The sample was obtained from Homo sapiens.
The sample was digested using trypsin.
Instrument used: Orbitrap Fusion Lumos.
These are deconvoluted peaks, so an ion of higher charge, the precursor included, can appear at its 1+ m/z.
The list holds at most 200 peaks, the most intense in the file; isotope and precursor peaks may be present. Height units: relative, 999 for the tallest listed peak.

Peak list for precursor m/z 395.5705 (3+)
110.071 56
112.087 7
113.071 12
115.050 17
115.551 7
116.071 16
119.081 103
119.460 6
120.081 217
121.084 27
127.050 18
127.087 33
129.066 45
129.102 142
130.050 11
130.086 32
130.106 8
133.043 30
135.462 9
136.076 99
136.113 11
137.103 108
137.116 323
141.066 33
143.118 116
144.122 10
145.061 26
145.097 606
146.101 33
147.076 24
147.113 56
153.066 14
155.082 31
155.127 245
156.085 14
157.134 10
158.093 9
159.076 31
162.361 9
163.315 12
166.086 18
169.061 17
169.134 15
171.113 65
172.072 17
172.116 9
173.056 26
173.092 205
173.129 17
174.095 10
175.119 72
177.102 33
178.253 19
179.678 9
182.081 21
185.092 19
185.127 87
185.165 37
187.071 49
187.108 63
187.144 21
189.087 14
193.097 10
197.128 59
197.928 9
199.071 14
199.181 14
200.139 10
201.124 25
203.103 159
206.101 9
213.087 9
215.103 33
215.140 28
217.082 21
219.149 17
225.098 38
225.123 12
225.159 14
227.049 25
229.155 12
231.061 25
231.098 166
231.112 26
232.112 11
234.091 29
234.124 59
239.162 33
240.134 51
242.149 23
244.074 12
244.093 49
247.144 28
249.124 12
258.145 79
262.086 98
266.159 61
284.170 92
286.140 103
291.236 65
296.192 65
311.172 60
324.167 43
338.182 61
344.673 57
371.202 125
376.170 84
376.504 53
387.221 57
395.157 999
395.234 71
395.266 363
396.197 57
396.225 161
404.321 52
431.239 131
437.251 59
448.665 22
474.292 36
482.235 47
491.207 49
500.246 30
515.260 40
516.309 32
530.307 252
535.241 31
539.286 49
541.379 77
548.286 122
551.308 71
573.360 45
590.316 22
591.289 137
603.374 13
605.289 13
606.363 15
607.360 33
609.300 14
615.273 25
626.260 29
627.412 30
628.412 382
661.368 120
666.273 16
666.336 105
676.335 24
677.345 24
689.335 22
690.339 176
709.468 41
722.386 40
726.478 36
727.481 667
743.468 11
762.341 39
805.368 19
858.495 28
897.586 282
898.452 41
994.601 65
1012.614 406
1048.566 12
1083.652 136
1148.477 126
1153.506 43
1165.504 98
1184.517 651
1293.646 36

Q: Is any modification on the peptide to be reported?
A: Yes, it has a heavy SILAC label on K10 and a heavy SILAC label on K11.

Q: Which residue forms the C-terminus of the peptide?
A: Lysine (K)

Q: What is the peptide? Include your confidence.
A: TADGIVSHLK(+8)K(+8)
Estimated probability: 99%
Also possible: none close

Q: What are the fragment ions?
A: 155.127 y1+, 291.236 y2+, 404.321 y3+, 541.379 y4+, 628.412 y5+, 727.481 y6+, 897.586 y8+, 1012.614 y9+, 1083.652 y10+, 173.092 b2+, 137.116 y1-H2O+, 709.468 y6-H2O+, 994.601 y9-H2O+, 155.082 b2-H2O+, 539.286 b6-H2O+, 145.097 a2+, 244.093 internal ADG, 286.140 internal DGI, 324.167 internal VSH, 338.182 internal SHL, 437.251 internal IVSH, 474.292 internal SHLK(+8), 110.071 H immonium, 146.101 a2+ M+1, 174.095 b2+ M+1